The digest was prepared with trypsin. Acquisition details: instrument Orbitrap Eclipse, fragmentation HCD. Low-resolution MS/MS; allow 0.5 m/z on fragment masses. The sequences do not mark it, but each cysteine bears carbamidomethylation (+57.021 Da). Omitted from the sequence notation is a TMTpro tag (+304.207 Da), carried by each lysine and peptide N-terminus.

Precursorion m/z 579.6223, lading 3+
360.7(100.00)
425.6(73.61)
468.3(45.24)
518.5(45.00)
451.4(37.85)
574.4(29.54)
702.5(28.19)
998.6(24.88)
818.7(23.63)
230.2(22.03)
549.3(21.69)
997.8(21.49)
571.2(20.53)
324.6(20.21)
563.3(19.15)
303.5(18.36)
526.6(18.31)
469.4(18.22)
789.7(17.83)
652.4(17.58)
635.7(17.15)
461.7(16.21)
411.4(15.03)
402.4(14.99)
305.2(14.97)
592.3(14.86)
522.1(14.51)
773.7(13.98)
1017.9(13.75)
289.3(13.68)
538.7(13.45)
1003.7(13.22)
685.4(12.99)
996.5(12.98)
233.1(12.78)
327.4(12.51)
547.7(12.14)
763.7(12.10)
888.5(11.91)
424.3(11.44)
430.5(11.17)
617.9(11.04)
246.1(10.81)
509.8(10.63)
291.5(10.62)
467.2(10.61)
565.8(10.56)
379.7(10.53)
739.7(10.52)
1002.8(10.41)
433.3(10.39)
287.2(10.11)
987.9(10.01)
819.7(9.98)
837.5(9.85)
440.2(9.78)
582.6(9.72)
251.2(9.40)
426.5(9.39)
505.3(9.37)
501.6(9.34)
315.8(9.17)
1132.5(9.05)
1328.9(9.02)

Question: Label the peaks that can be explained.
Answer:
mz,ion
303.5,b2 2+ or y2
360.7,b3 2+
425.6,b4 2+
468.3,b1
469.4,b1 isotope
518.5,b6 2+
574.4,y5
582.6,b7 2+
635.7,y11 2+
652.4,b9-H2O 2+
702.5,y6
888.5,y8
1132.5,y10

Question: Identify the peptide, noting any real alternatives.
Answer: YHDEADQSALQR, 0.99

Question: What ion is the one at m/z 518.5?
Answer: m/z 518.5 = b6 2+; the first 6 residues (YHDEAD), charge 2+.

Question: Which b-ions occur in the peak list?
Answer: b1, b3, b4, b6 and b7.

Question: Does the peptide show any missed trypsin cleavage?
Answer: No missed sites.

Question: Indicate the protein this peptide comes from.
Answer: General transcription factor 3C polypeptide 1 (GTF3C1, Q12789), residues 1246 to 1257.